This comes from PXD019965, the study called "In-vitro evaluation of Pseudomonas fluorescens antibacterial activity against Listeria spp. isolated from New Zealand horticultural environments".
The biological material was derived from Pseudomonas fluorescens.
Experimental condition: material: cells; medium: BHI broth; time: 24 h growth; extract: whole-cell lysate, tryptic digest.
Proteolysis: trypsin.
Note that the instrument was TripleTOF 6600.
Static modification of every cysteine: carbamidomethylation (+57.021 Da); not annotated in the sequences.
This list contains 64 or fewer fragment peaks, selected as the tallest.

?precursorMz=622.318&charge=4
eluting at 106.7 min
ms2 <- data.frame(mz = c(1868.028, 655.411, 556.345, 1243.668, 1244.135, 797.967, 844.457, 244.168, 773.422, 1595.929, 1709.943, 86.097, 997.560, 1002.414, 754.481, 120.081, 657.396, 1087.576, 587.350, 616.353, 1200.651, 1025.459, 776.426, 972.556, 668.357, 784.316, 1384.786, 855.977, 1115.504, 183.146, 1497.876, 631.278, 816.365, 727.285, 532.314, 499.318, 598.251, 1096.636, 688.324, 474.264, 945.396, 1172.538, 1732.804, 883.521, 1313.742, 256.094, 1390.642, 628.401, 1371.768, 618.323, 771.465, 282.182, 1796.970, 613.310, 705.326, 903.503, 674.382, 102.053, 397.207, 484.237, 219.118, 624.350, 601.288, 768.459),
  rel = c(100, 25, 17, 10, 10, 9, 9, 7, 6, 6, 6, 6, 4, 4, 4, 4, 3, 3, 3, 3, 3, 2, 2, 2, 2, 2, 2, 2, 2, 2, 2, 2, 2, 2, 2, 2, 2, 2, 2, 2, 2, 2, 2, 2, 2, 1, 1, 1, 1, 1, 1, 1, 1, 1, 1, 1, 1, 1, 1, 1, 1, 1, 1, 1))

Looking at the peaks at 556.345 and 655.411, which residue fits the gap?
The distance between the peaks is 99.066, which fits the residue mass of valine (V), 99.068.

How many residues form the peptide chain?
Peptide length = 24 residues.

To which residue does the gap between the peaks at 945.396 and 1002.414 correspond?
A gap of 57.018 fits glycine (G), residue mass 57.021.

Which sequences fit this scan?
FAPADEGQEGLQFVNEVVGGVVPK (0.99)

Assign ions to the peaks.
655.411 [y7], 556.345 [y6], 244.168 [y2], 86.097 [L/I immonium], 997.560 [y10], 1002.414 [b10], 754.481 [y8], 120.081 [F immonium], 1115.504 [b11], 631.278 [b6], 816.365 [b8], 499.318 [y5], 598.251 [PADEGQ internal], 1096.636 [y11], 945.396 [b9], 1732.804 [b16], 883.521 [y9], 1390.642 [b13], 1371.768 [y13], 102.053 [E immonium]

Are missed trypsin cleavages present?
No, none.

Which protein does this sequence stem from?
Elongation factor G (fusA, C3K2X9), residues 522 to 545.

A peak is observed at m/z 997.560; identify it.
m/z 997.560 is y10: the last 10 residues (NEVVGGVVPK), charge 1+.